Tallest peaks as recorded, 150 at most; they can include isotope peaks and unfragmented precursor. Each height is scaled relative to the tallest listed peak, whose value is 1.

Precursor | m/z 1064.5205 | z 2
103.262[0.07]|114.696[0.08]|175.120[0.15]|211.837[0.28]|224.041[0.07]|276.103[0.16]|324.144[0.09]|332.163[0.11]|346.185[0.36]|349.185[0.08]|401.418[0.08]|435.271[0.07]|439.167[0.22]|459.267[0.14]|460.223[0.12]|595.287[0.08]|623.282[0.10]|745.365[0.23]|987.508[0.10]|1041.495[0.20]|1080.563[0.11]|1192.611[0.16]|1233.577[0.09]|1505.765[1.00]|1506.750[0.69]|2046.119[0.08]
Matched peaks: 175.120: y1 | 435.271: y3 | 1192.611: y11 | 1505.765: y14 | 332.163: b3 | 460.223: b4 | 623.282: b5 | 595.287: a5 | 439.167: internal-M[Oxidation]QY
Ranking:
* LAM[Oxidation]QYPSEISGVTNADFLR (confidence 90%)
Mods: oxidation on M3
Molecular formula: C93H146N24O31S
Calculated monoisotopic mass: 2127.0307 Da
Precursor mass error: -2.0 ppm
Intensity explained: 41%
Order not fixed by the main ion series: L1-M3, P6-E8, I9-D16, F17-L18

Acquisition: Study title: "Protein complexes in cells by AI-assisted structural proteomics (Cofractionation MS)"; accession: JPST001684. Organism of origin: Bacillus subtilis subsp. subtilis str. 168. Peptides were generated by digestion with trypsin. Instrument: Q Exactive.